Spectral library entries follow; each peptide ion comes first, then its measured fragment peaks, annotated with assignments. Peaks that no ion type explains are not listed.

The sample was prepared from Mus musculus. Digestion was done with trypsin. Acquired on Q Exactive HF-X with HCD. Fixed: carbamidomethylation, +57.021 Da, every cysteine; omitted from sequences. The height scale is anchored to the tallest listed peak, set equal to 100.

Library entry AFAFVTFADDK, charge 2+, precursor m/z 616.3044
120.081 98 F immonium
129.102 26 y1-H2O
147.114 11 y1
191.118 100 a2
219.113 94 b2
262.142 12 y2
290.151 41 b3
318.181 7 int. AFV
377.168 11 y3
448.205 15 y4
498.249 12 y9-H2O++
595.271 17 y5
696.321 46 y6
795.389 40 y7
942.459 35 y8
1013.495 44 y9
Confidence: very high

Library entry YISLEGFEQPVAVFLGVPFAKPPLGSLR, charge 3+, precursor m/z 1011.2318
120.081 12 F immonium
136.076 37 Y immonium
173.129 13 int. IS-CO
175.119 12 y1
201.124 23 int. IS
249.160 67 a2
258.109 10 int. EQ
268.165 11 int. PVA
277.154 33 b2
330.166 13 int. SLE
346.176 27 b3-H2O
364.187 32 b3
367.235 11 int. PVAV
459.259 11 b4-H2O
591.854 27 y11++
606.314 10 b5
645.329 10 b6-H2O
739.447 67 y7
799.987 11 y15++
867.554 8 y8
983.090 79 y19++
1038.616 14 y20-NH3++
1047.119 19 y20++
1111.643 23 y21++
1182.701 100 y11
1185.171 14 y22++
1213.688 54 y23++
1278.212 23 y24++
1338.795 24 y13
1378.281 13 y26++
1451.860 9 y14
1598.948 15 y15
Confidence: very high

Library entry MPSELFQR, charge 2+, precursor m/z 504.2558
102.056 5 E immonium
104.053 40 M immonium
120.081 100 F immonium
157.098 4 int. PS-CO
175.120 10 y1
185.092 8 int. PS
201.105 8 a2
229.101 4 b2
303.178 4 y2
314.136 3 int. PSE
438.733 48 y7++
450.244 12 y3
563.330 15 y4
674.367 4 y5-H2O
692.374 13 y5
779.406 46 y6
876.458 39 y7
Confidence: very high